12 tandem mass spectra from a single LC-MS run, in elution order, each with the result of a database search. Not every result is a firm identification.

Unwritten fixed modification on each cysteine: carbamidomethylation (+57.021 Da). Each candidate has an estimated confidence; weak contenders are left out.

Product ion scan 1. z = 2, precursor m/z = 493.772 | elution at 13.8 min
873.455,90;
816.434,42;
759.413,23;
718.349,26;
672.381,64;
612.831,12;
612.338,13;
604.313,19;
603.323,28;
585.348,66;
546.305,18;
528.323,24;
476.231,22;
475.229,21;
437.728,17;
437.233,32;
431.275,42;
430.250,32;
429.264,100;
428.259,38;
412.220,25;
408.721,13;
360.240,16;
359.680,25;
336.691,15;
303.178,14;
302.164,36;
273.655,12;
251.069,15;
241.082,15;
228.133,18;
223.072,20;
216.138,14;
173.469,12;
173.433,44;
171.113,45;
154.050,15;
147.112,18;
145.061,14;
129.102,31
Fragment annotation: 147.112 (y1 +K) | 528.323 (y5) | 585.348 (y6 +G) | 672.381 (y7 +S) | 336.691 (y7++) | 759.413 (y8 +S) | 816.434 (y9 +G) | 408.721 (y9++) | 873.455 (y10 +G) | 437.233 (y10++) | 171.113 (b2 +LG) | 228.133 (b3 +G) | 129.102 (y1-H2O)
Call: LGGSSGGARPK
Probability correct: 0.99
Modifications: none; Bond coverage: 7 of 10; Measured neutral mass: 985.529 Da; Order not fixed by the main ion series: G7-P10

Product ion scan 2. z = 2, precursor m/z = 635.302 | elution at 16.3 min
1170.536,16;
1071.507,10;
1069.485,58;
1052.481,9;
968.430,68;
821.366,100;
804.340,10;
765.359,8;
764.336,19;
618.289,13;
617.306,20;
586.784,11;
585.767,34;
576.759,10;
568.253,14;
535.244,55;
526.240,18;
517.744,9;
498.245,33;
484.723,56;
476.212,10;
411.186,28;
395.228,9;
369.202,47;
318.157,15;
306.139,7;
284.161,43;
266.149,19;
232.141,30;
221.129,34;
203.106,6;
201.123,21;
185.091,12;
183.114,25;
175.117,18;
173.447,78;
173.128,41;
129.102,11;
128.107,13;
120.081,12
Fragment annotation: 175.117 (y1 +R) | 232.141 (y2 +G) | 369.202 (y3 +H) | 498.245 (y4 +E) | 318.157 (y5++ +H) | 764.336 (y6 +E) | 821.366 (y7 +G) | 411.186 (y7++) | 968.430 (y8 +F) | 484.723 (y8++) | 1069.485 (y9 +T) | 535.244 (y9++) | 1170.536 (y10 +T) | 585.767 (y10++) | 201.123 (b2 +VT) | 804.340 (y7-NH3) | 476.212 (y8-NH3++) | 526.240 (y9-H2O++) | 576.759 (y10-H2O++) | 183.114 (b2-H2O) | 284.161 (b3-H2O) | 173.128 (a2) | 120.081 (immonium F)
Call: VTTFGEHEHGR
Probability correct: 0.99
Modifications: none; Bond coverage: 10 of 10; Measured neutral mass: 1268.589 Da; Order not fixed by the main ion series: none

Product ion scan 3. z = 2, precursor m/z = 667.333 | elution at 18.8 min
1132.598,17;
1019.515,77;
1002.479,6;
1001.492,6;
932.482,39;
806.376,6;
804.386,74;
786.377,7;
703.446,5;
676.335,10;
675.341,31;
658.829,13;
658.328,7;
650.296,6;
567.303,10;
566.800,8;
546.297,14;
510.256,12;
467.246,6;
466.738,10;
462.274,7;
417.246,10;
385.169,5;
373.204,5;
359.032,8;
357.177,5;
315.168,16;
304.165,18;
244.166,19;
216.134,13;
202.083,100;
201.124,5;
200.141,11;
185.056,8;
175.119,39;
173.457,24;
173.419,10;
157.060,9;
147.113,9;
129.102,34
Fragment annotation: 175.119 (y1 +R) | 304.165 (y2 +E) | 417.246 (y3 +I) | 546.297 (y4 +E) | 675.341 (y5 +E) | 804.386 (y6 +E) | 932.482 (y7 +K) | 466.738 (y7++) | 1019.515 (y8 +S) | 510.256 (y8++) | 1132.598 (y9 +L) | 566.800 (y9++) | 202.083 (b2 +SN) | 315.168 (b3 +L) | 786.377 (y6-H2O) | 1001.492 (y8-H2O) | 1002.479 (y8-NH3) | 185.056 (b2-NH3) | 385.169 (b4-NH3) | 658.328 (precursor-H2O++) | 658.829 (precursor-NH3++) | 201.124 (LS internal) | 216.134 (SK internal) | 567.303 (y9++ iso1)
Call: SNLSKEEEIER
Probability correct: 0.99
Modifications: none; Bond coverage: 9 of 10; Measured neutral mass: 1332.651 Da; Order not fixed by the main ion series: S1-N2

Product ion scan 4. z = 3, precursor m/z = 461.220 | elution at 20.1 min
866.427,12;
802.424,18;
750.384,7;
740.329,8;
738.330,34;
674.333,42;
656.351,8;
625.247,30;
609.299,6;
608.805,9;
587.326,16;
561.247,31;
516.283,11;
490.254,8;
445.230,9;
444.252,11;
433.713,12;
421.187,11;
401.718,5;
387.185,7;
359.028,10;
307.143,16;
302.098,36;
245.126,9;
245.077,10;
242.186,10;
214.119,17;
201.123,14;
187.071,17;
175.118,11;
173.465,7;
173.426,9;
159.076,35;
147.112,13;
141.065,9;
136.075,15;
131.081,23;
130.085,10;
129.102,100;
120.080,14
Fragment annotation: 147.112 (y1 +K) | 307.143 (y2 +C) | 421.187 (y3 +N) | 625.247 (y5 +GM(ox)) | 738.330 (y6 +L) | 866.427 (y7 +K) | 433.713 (y7++) | 490.254 (y8++ +L) | 159.076 (b2 +TG) | 129.102 (y1-H2O) | 130.085 (y1-NH3) | 561.247 (y5-CH4SO) | 674.333 (y6-CH4SO) | 802.424 (y7-CH4SO) | 401.718 (y7-CH4SO++) | 141.065 (b2-H2O) | 131.081 (a2) | 302.098 (GED internal)
Call: TGEDLKLGM(ox)NCK
Probability correct: 0.99
Modifications: oxidation on M9; Bond coverage: 8 of 11; Measured neutral mass: 1380.638 Da; Order not fixed by the main ion series: T1-G2, E3-D4, G8-M9

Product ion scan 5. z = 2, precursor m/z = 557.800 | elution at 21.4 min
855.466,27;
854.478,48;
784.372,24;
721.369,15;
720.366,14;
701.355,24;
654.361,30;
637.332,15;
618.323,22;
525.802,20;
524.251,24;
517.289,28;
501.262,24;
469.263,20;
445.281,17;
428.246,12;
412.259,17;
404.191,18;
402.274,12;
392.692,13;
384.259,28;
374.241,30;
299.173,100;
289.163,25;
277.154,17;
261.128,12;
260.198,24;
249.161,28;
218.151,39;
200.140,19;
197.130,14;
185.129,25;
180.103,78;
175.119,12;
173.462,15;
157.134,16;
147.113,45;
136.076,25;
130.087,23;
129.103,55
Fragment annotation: 147.113 (y1 +K) | 218.151 (y2 +A) | 402.274 (y4 +AI) | 654.361 (y6 +HD) | 854.478 (y8 +SL) | 501.262 (y9++ +M(ox)) | 261.128 (b2 +IM(ox)) | 784.372 (b7) | 392.692 (b7++) | 129.103 (y1-H2O) | 130.087 (y1-NH3) | 200.140 (y2-H2O) | 637.332 (y6-NH3) | 469.263 (y9-CH4SO++) | 197.130 (b2-CH4SO) | 525.802 (precursor-CH4SO++)
Call: IM(ox)SLHDAIAK
Probability correct: 0.99
Modifications: oxidation on M2; Bond coverage: 7 of 9; Measured neutral mass: 1113.585 Da; Order not fixed by the main ion series: S3-L4, H5-D6

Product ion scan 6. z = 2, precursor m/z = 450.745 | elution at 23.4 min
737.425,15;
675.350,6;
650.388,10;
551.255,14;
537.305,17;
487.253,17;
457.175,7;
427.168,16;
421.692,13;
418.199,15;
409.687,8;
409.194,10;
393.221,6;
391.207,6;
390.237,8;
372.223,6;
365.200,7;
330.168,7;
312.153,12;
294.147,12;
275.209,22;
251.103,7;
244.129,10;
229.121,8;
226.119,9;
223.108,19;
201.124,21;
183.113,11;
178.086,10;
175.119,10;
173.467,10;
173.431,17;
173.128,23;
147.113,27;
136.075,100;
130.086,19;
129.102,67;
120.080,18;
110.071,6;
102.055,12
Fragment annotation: 147.113 (y1 +K) | 275.209 (y2 +K) | 390.237 (y3 +D) | 537.305 (y4 +F) | 650.388 (y5 +I) | 737.425 (y6 +S) | 251.103 (b2 +YS) | 129.102 (y1-H2O) | 130.086 (y1-NH3) | 372.223 (y3-H2O) | 223.108 (a2) | 173.128 (SI-CO internal) | 183.113 (SI-H2O internal) | 201.124 (SI internal) | 244.129 (DK internal) | 120.080 (immonium F) | 136.075 (immonium Y)
Call: YSIFDKK
Probability correct: 0.99
Modifications: none; Bond coverage: 6 of 6; Measured neutral mass: 899.475 Da; Order not fixed by the main ion series: none

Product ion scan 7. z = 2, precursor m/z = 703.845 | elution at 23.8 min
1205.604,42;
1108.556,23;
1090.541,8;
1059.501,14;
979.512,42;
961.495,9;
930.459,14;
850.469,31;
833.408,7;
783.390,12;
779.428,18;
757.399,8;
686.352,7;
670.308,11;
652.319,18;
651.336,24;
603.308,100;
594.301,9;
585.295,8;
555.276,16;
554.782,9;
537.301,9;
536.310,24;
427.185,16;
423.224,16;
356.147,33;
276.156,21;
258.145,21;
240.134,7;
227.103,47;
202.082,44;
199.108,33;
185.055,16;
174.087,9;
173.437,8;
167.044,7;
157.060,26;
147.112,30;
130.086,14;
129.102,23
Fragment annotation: 147.112 (y1 +K) | 276.156 (y2 +E) | 423.224 (y3 +F) | 536.310 (y4 +L) | 651.336 (y5 +D) | 779.428 (y6 +K) | 850.469 (y7 +A) | 979.512 (y8 +E) | 1108.556 (y9 +E) | 554.782 (y9++) | 1205.604 (y10 +P) | 603.308 (y10++) | 202.082 (b2 +SN) | 129.102 (y1-H2O) | 130.086 (y1-NH3) | 258.145 (y2-H2O) | 961.495 (y8-H2O) | 1090.541 (y9-H2O) | 594.301 (y10-H2O++) | 185.055 (b2-NH3) | 427.185 (b8-H2O++) | 174.087 (a2) | 199.108 (PE-CO internal) | 227.103 (PE internal) | 356.147 (PEE internal) | 555.276 (PEEAK internal) | 670.308 (PEEAKD internal)
Call: SNPEEAKDLFEK
Probability correct: 0.99
Modifications: none; Bond coverage: 10 of 11; Measured neutral mass: 1405.675 Da; Order not fixed by the main ion series: S1-N2

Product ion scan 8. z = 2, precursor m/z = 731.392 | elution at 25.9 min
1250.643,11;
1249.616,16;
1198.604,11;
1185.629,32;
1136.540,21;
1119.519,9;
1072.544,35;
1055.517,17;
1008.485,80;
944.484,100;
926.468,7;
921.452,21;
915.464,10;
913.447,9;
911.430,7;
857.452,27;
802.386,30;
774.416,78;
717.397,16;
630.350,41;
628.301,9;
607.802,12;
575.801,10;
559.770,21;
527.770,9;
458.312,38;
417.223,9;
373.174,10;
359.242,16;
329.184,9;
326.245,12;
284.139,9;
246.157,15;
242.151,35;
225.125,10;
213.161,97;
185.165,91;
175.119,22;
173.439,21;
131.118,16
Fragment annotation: 175.119 (y1 +R) | 246.157 (y2 +A) | 359.242 (y3 +L) | 458.312 (y4 +V) | 630.350 (y6 +GD) | 717.397 (y7 +S) | 774.416 (y8 +G) | 921.452 (y9 +M(ox)) | 1008.485 (y10 +S) | 1136.540 (y11 +Q) | 1249.616 (y12 +L) | 213.161 (b2 +VI) | 326.245 (b3 +L) | 857.452 (y9-CH4SO) | 944.484 (y10-CH4SO) | 1072.544 (y11-CH4SO) | 1119.519 (y11-NH3) | 559.770 (y11-H2O++) | 1185.629 (y12-CH4SO) | 1198.604 (b12-H2O) | 185.165 (a2) | 242.151 (LQ internal) | 329.184 (LQS internal)
Call: VILQSM(ox)GSGDVLAR
Probability correct: 0.99
Modifications: oxidation on M6; Bond coverage: 11 of 13; Measured neutral mass: 1460.769 Da; Order not fixed by the main ion series: V1-I2, G9-D10

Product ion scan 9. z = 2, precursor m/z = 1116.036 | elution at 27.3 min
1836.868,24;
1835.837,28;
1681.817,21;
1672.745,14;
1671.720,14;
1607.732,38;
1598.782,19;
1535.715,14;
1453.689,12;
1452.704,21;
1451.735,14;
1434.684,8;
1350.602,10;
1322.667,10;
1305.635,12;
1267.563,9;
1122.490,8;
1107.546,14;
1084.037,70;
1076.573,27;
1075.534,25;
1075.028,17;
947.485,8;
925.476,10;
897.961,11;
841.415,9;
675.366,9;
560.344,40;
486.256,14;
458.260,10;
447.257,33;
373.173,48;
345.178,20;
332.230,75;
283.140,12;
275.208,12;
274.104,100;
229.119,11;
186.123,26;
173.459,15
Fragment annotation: 275.208 (y2 +KK) | 332.230 (y3 +G) | 447.257 (y4 +D) | 560.344 (y5 +L) | 675.366 (y6 +D) | 1322.667 (y11) | 1598.782 (y13 +FE) | 274.104 (b3 +SGE) | 373.173 (b4 +V) | 486.256 (b5 +L) | 1671.720 (b14) | 1305.635 (y11-NH3) | 1434.684 (y12-NH3) | 1681.817 (y14-CH4SO) | 1607.732 (b14-CH4SO) | 1835.837 (b16-CH4SO) | 345.178 (a4) | 458.260 (a5) | 1084.037 (precursor-CH4SO++) | 186.123 (GK internal) | 229.119 (EV internal)
Call: SGEVLM(ox)FENTRFEDLDGKK
Probability correct: 0.99
Modifications: oxidation on M6; Bond coverage: 10 of 18; Measured neutral mass: 2230.057 Da; Order not fixed by the main ion series: S1-E3, F7-E8, N9-E13

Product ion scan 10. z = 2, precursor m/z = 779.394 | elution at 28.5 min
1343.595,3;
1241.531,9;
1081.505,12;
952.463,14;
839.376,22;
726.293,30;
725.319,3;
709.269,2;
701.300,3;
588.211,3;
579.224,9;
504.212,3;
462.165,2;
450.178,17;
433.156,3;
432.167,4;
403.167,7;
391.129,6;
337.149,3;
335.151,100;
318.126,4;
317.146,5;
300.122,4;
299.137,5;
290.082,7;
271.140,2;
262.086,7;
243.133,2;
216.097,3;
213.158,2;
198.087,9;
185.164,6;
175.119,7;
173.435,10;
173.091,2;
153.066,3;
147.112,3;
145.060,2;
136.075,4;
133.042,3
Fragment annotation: 147.112 (y1 +K) | 213.158 (b2 +IV) | 185.164 (a2) | 136.075 (immonium Y)
Call: IVNGDYTFDSVVTK
Probability correct: 0.60
Measured neutral mass: 1556.773 Da

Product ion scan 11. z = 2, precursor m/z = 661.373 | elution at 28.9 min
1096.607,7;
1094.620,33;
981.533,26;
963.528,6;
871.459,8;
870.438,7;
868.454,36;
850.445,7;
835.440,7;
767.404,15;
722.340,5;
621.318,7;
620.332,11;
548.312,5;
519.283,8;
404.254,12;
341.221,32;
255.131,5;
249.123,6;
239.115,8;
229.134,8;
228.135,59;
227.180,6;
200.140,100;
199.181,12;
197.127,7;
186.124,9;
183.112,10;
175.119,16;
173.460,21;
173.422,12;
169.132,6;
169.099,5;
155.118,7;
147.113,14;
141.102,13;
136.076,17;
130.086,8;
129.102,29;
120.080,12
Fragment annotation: 147.113 (y1 +K) | 404.254 (y3 +KE) | 519.283 (y4 +D) | 620.332 (y5 +T) | 767.404 (y6 +F) | 868.454 (y7 +T) | 981.533 (y8 +L) | 1094.620 (y9 +L) | 228.135 (b2 +NI) | 341.221 (b3 +L) | 129.102 (y1-H2O) | 130.086 (y1-NH3) | 850.445 (y7-H2O) | 963.528 (y8-H2O) | 200.140 (a2) | 199.181 (IL-CO internal) | 227.180 (IL internal) | 120.080 (immonium F)
Call: NILLTFTDKEK
Probability correct: 0.99
Modifications: none; Bond coverage: 8 of 10; Measured neutral mass: 1320.731 Da; Order not fixed by the main ion series: N1-I2, K9-E10

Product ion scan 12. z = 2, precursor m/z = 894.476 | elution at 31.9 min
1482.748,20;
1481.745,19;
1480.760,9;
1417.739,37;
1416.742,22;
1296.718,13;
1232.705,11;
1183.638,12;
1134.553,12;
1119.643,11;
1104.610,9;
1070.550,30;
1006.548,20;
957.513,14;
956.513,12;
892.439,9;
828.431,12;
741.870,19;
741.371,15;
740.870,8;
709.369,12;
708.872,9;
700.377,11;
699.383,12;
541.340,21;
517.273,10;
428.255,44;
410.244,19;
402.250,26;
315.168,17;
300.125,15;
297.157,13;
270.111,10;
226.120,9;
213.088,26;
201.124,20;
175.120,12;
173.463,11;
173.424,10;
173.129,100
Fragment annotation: 1134.553 (y10) | 315.168 (b3 +ADK) | 428.255 (b4 +I) | 541.340 (b5 +L) | 297.157 (b3-H2O) | 410.244 (b4-H2O)
Call: ADKILIGGAM(ox)M(ox)FTFLK
Probability correct: 0.90
Modifications: oxidation on M10 and oxidation on M11; Bond coverage: 4 of 15; Measured neutral mass: 1786.937 Da; Order not fixed by the main ion series: A1-K3, G7-K16

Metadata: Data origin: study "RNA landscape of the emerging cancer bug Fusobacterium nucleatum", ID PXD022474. The specimen is from Fusobacterium nucleatum subsp. nucleatum ATCC 23726. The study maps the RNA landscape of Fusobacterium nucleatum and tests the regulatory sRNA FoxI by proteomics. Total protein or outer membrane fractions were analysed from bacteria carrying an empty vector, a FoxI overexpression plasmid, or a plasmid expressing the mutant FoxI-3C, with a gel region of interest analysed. The sample: strain: ATCC 23726. enzyme=trypsin. These are HCD spectra acquired on Orbitrap Fusion.